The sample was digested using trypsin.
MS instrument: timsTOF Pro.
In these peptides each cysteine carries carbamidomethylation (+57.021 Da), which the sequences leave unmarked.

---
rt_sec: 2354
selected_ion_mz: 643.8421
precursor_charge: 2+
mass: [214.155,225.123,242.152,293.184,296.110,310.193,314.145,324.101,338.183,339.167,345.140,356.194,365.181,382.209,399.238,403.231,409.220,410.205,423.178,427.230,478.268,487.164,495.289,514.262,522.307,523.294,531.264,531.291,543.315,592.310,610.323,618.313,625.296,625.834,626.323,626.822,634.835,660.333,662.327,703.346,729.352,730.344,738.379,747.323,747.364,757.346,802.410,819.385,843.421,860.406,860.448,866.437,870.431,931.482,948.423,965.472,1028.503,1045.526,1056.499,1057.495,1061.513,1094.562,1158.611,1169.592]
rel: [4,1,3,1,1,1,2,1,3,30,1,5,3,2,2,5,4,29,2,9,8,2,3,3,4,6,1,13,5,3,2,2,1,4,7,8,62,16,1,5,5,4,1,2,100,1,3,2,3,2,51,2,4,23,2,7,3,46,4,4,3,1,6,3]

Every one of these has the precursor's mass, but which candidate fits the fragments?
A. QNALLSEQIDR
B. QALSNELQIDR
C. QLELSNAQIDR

A, QNALLSEQIDR. Ion types: b and y; matched: 8 for A, 4 for B and 5 for C.

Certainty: confident
Explained peaks: 747.36 is y6, 634.84 is parent-H2O^2, 860.45 is y7, 410.21 is b4-NH3, 660.33 is y5, 531.29 is y4, 427.23 is b4, 478.27 is y8-H2O^2, 1158.61 is y10, 523.29 is b5-NH3, 729.35 is y6-H2O, 403.23 is y3, 214.16 is internal QI-CO, 730.34 is y6-NH3, 522.31 is b5-H2O, 409.22 is b4-H2O, 365.18 is y6-H2O^2, 242.15 is internal QI, 514.26 is y4-NH3, 843.42 is y7-NH3, 314.15 is b3, 866.44 is b8-H2O, 399.24 is a4, 610.32 is b6-NH3, 738.38 is b7-H2O, 345.14 is internal SEQ
Another precursor seems to contribute: YCYVCPDIAK, charge 2, m/z 644.79; its peaks: 324.10 is b2, 487.16 is b3, 543.32 is y5, 703.35 is y6, 802.41 is y7, 965.47 is y8